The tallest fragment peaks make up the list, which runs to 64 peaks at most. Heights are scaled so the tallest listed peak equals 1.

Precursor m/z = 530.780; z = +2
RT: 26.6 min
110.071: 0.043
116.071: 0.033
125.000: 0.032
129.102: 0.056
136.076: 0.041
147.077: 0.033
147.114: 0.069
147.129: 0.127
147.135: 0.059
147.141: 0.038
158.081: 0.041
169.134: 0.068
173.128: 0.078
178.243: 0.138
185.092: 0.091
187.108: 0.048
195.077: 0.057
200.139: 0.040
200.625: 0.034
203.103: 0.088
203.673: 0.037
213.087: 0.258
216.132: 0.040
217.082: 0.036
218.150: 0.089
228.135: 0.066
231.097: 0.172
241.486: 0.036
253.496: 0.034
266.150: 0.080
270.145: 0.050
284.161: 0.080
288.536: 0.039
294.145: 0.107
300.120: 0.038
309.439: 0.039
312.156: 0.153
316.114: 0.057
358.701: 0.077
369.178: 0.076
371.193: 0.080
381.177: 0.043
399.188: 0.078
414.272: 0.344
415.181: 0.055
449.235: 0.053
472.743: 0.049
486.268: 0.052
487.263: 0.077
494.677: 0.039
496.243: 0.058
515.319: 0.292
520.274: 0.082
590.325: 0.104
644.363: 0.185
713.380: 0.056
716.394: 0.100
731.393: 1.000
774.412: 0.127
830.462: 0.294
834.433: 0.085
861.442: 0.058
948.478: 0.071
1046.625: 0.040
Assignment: ETVSETPVAK
Probability correct: 99%
Runners-up: n/a
Theoretical neutral mass: 1059.5448 Da
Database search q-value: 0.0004
Precursor neutral mass: 1059.545 Da
Stretches of unproven order: E1-T2, P7-V8
Assigned peaks: {"y_7": 731.393, "y_4": 414.272, "y_8": 830.462, "y_5": 515.319, "b_2-18": 213.087, "y_6": 644.363, "b_2": 231.097, "b_3-18": 312.156, "y_2": 218.150, "a_2": 203.103, "b_4-18": 399.188, "y_1": 147.114, "y_7-18": 713.380, "y_1-18": 129.102, "int(SETP)": 415.181, "int(VS)": 187.108, "y_2-18": 200.139, "int(SE)": 217.082}

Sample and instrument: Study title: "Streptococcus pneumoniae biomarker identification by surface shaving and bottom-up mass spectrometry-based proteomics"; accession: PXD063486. Organism(s): Streptococcus pneumoniae. The sample: strain: CCUG 17113; material: intact cells (surface-shaved peptides); medium: Columbia agar with 5% horse blood; time: 18 h (stationary phase); extract: trypsin surface shaving; method: Orbitrap Fusion Lumos, DDA. The proteins had been digested by trypsin.